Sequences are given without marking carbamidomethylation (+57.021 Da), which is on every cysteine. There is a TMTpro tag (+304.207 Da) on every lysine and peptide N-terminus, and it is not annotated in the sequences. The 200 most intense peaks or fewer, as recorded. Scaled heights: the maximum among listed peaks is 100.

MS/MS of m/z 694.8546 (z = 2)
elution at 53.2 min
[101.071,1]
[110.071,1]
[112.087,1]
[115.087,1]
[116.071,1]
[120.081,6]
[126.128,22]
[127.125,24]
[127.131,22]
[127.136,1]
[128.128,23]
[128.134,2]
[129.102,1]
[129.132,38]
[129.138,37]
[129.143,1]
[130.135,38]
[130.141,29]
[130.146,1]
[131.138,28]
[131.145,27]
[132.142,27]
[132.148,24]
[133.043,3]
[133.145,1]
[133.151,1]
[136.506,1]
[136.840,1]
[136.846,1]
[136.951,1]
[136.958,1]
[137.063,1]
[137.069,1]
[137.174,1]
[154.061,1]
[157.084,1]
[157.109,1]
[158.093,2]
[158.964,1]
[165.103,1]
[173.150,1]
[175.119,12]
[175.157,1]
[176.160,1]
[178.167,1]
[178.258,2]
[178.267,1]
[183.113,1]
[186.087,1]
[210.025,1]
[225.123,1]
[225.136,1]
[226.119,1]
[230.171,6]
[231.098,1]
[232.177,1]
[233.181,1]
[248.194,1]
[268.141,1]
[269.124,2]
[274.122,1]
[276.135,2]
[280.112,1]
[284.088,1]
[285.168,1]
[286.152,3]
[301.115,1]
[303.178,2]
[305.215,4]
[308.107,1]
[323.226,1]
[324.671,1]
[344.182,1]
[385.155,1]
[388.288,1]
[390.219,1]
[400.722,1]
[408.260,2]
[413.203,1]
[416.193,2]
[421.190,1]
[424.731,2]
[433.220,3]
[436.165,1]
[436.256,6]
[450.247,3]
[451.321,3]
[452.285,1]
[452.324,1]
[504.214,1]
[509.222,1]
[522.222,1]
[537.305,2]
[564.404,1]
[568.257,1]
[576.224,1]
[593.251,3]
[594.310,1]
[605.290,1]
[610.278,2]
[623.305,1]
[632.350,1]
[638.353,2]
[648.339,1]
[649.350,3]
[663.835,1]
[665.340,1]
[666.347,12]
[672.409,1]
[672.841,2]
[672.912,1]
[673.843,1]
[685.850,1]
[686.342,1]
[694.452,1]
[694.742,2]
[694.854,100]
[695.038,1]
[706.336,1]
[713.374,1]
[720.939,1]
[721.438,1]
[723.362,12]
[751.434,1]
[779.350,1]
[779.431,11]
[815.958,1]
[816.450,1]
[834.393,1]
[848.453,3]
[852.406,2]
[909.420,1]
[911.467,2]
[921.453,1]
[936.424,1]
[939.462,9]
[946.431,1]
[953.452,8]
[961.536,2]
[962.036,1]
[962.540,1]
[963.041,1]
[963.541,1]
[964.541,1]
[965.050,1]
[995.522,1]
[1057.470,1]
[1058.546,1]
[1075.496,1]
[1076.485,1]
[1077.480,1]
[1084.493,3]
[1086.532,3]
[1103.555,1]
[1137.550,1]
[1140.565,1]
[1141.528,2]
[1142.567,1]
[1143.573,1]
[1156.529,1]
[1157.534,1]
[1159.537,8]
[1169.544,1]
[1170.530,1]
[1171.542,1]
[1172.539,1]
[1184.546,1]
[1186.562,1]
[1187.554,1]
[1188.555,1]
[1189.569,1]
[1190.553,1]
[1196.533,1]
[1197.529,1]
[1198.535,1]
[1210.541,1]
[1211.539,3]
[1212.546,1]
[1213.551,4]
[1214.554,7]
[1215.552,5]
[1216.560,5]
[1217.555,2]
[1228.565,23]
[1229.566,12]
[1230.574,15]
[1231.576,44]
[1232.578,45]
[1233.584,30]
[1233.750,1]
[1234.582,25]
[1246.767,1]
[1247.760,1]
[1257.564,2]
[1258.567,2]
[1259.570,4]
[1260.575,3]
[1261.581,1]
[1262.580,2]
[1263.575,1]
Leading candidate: MTELCFQR (99%)
Modified residues: only the fixed ones
Formula: C53[13C]7H98N14[15N]2O17S2
Monoisotopic mass: 1387.6913 Da
Explained intensity: 62%
Cleavages seen: 7 of 7
Observed mass: 1387.695 Da
Annotation:
694.854	p²⁺
130.135	reporter ion
129.132	reporter ion
129.138	reporter ion
130.141	reporter ion
131.138	reporter ion
132.142	reporter ion
131.145	reporter ion
127.125	reporter ion
132.148	reporter ion
128.128	reporter ion
127.131	reporter ion
126.128	reporter ion
723.362	y5
666.347	b3
175.119	y1
779.431	b4
939.462	b5
953.452	y7
436.256	b1
120.081	Imm-F
305.215	whole tag
286.152	y2-NH3
133.043	Imm-C(cam)
450.247	y3
1086.532	b6
433.220	y3-NH3
593.251	y4-NH3
537.305	b2
610.278	y4
128.134	reporter ion
911.467	a5
852.406	y6
303.178	y2
408.260	a1
158.093	y1-NH3
638.353	a3
751.434	a4
706.336	y5-NH3
685.850	p-H2O²⁺
112.087	Imm-R-NH3
436.165	internal CFQ
101.071	Imm-Q
344.182	internal TEL
129.143	reporter ion
133.145	reporter ion
686.342	p-NH3²⁺
504.214	internal TELC
157.109	y1-H2O
648.339	b3-H2O
921.453	b5-H2O
130.146	reporter ion
127.136	reporter ion
834.393	y6-H2O
421.190	internal LCF
936.424	y7-NH3
133.151	reporter ion
285.168	y2-H2O

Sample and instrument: Species of origin: Mus musculus. Sample details: material: heart. Proteins were cut into peptides with trypsin. Run on Orbitrap Fusion Lumos, fragmented with HCD.